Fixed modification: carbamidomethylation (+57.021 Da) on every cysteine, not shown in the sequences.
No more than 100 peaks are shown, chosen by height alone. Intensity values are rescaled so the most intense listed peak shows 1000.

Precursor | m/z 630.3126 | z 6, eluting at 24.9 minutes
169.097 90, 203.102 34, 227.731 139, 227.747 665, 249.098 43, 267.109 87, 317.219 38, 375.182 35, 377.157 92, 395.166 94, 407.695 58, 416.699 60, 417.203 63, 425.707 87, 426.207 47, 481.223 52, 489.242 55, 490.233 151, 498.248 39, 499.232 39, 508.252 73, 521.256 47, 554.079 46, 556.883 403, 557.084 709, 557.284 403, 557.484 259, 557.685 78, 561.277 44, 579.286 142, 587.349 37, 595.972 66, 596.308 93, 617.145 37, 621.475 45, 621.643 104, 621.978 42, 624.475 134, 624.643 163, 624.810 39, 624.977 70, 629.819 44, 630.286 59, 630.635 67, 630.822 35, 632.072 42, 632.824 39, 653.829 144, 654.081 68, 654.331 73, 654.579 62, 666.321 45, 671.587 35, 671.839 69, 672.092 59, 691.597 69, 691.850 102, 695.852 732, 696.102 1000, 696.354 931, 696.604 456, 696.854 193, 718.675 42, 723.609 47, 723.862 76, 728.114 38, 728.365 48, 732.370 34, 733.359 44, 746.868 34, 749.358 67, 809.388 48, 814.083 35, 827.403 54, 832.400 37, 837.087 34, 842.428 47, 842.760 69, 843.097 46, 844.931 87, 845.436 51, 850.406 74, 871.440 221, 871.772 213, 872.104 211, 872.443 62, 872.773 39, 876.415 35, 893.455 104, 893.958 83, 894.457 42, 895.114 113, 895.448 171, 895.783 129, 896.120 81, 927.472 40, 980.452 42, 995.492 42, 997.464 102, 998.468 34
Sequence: EHQLASTTEPASSSRPPSQPPVPRPEHCEGAAAGLK
Est. probability: 90%
PTMs: only the fixed ones; Intensity explained: 28%; Measured neutral mass: 3775.832 Da
Fragment annotation:
  249.10 b2-H2O
  267.11 b2
  317.22 y3
  375.18 b7-H2O 2+
  377.16 b3-H2O
  395.17 b3
  425.71 b8-H2O 2+
  426.21 b8-H2O 2+ isotope
  490.23 b4-H2O
  498.25 y14 3+
  499.23 b9 2+
  508.25 b4
  561.28 b5-H2O
  579.29 b5
  587.35 y7
  595.97 y17 3+
  596.31 y17 3+ isotope
  666.32 b6
  732.37 y21 3+
  746.87 y14 2+
  749.36 b7-H2O
  842.43 y24 3+
  842.76 y24 3+ isotope
  843.10 y24 3+ 2nd isotope
  844.93 y16 2+
  845.44 y16 2+ isotope
  850.41 b8-H2O
  871.44 y25 3+
  871.77 y25 3+ isotope
  872.10 y25 3+ 2nd isotope
  872.44 y25 3+ 3rd isotope
  876.42 y9
  893.46 y17 2+
  893.96 y17 2+ isotope
  894.46 y17 2+ 2nd isotope
  895.11 y26 3+
  895.45 y26 3+ isotope
  895.78 y26 3+ 2nd isotope
  896.12 y26 3+ 3rd isotope
  927.47 y27 3+
  997.46 b9
  998.47 b9 isotope

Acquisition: The protease used was trypsin. Peptides were fragmented with HCD.